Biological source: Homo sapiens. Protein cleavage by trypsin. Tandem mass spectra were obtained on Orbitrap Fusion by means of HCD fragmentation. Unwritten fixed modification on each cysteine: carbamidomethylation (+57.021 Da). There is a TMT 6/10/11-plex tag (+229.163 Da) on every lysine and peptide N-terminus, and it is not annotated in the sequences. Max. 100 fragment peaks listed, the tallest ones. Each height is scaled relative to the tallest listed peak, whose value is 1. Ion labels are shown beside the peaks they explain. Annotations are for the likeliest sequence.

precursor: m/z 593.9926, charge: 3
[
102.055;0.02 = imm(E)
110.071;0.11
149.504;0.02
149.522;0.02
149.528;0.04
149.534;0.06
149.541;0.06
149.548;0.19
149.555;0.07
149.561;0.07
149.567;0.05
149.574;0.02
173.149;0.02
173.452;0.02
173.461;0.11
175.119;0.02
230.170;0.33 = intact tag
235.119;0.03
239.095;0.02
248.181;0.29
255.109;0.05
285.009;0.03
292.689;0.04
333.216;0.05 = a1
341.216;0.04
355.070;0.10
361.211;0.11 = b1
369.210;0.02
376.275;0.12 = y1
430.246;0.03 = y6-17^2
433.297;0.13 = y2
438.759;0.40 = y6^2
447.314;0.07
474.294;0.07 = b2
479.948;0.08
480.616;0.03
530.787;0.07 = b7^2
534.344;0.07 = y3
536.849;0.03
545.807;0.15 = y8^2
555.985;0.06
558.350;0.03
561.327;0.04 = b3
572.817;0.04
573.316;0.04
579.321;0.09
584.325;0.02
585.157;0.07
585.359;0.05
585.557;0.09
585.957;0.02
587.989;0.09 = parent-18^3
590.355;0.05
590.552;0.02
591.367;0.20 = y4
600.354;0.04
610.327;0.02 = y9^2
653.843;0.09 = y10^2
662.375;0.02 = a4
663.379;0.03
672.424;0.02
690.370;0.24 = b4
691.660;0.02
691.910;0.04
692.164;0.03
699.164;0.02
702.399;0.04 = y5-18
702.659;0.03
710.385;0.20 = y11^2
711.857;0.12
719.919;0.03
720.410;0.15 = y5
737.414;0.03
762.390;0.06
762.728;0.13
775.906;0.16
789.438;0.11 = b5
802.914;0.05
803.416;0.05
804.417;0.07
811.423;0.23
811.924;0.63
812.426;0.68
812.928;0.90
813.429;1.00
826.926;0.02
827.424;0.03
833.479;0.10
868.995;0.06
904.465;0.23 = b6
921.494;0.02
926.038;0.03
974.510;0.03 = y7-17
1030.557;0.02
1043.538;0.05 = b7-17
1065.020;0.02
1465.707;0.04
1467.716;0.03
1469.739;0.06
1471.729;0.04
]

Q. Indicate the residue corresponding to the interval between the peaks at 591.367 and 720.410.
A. The difference is 129.043, which corresponds to glutamate (E), residue mass 129.043.

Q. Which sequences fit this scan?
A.
* MISEVDREGTGK, probability 0.99

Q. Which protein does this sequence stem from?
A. Centrin-1 (CETN1, Q12798), residues 72 to 83.

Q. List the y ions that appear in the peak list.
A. y1, y2, y3, y4, y5, y6, y8, y9, y10 and y11.

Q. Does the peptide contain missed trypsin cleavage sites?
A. 1 left uncut: after R7.